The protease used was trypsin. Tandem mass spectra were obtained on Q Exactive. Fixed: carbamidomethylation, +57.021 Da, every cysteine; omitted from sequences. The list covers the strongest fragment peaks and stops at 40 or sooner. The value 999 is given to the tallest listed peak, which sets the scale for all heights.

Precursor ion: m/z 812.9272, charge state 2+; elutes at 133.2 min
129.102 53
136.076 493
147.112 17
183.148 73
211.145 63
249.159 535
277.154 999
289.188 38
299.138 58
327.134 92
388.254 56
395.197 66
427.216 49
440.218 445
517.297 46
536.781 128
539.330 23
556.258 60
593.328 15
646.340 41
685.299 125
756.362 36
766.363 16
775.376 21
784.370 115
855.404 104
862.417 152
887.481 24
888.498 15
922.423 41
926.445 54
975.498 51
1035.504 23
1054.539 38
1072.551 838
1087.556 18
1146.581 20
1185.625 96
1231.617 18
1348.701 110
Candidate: IYYLPLSEEEVAAK (prob. 99%)
PTMs: none
Elemental formula: C76H117N15O24
Theoretical neutral mass: 1623.8396 Da
Intensity explained: 89%
From protein: SAP domain containing protein (SHCRBa_024_F14_R_340, A0A059Q0D7)
Measured neutral mass: 1623.840 Da
Residues the ladder does not order: I1-Y2
Annotation: 147.112 y1; 289.188 y3; 388.254 y4; 517.297 y5; 646.340 y6; 775.376 y7; 862.417 y8; 975.498 y9; 1072.551 y10; 536.781 y10 2+; 1185.625 y11; 593.328 y11 2+; 1348.701 y12; 277.154 b2; 440.218 b3; 129.102 y1-H2O; 1054.539 y10-H2O; 249.159 a2; 183.148 int(LP-CO); 211.145 int(LP); 299.138 int(YY-CO); 327.134 int(YY); 427.216 int(PLSE); 556.258 int(PLSEE); 685.299 int(PLSEEE); 136.076 imm(Y)